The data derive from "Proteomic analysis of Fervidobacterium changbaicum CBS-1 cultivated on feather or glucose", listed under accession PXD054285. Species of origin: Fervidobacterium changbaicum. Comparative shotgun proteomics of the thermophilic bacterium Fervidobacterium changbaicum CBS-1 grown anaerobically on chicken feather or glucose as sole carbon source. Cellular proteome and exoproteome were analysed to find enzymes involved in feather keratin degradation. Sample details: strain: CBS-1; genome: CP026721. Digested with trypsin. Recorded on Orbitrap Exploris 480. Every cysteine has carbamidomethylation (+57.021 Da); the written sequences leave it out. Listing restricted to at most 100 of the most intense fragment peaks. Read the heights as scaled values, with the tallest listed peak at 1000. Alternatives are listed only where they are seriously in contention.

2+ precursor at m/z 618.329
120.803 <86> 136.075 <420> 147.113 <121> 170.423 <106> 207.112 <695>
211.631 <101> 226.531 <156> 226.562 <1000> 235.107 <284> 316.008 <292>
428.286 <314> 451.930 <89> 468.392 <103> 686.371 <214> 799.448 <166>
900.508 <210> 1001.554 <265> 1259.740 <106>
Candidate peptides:
1. AYTTLEEPLAK (prob. 99%)
Modified residues: none; Formula: C56H90N12O19; Matched intensity: 57%; Bond coverage: 6 of 10; Protein match: Iron ABC transporter substrate-binding protein (CBS1_07580, A0ABX5QUD5); Species: Fervidobacterium changbaicum; Neutral mass: 1234.643 Da; Stretches of unproven order: A1-Y2, P8-A10
Assignments: a2 207.11; immonium Y 136.08; y4 428.29; b2 235.11; y9 1001.55; y6 686.37; y8 900.51; y7 799.45; y1 147.11